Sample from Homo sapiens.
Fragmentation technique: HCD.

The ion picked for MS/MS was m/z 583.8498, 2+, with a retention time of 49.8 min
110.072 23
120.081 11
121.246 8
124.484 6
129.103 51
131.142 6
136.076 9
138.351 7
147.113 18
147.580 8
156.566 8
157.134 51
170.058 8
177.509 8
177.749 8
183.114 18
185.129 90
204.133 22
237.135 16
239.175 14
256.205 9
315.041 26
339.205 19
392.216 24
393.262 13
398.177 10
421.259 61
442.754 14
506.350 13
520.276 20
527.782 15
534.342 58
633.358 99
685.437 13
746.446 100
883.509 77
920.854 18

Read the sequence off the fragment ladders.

The 2+ precursor at m/z 583.8498 corresponds to a neutral mass of 1165.685 Da.

Series: y; read from: C-terminus; start: water plus a proton (19.018):
y1 147.113: +128.095 = K
y2 204.133: +57.020 = G
y4 392.216: +188.083 = possibly S + T
y5 520.276: +128.060 = Q
y6 633.358: +113.082 = L/I
y7 746.446: +113.088 = L/I
y8 883.509: +137.063 = H
Step from the final y ion to the whole peptide (MH+): 283.18 = an unassigned stretch

b series read N-terminus first; origin at a proton (1.007):
b2 185.129: +184.122 = possibly A + L/I
b4 421.259: +236.130 = possibly H + V
b5 534.342: +113.083 = L/I

The complement of y 883.509 lies 99.06 from b 185.129: V

Combined: [gap 184.122]VHLLQ[gap 188.083]GK. These steps give only the mass of each gap. I and L are not distinguished.

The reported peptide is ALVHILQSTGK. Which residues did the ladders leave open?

184.122 Da is AL, whose residues add up to 184.121.
188.083 Da is ST, whose residues add up to 188.080.
The whole peptide comes to 1165.682 Da, against 1165.685 measured.

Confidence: 99%
Ions assigned:
147.11: y1 +K
204.13: y2 +G
392.22: y4 +ST
520.28: y5 +Q
633.36: y6 +L
746.45: y7 +I
883.51: y8 +H
185.13: b2 +AL
421.26: b4 +VH
534.34: b5 +I
129.10: y1-H2O
157.13: a2
256.21: a3
393.26: a4
506.35: a5
237.14: int VH
110.07: imm H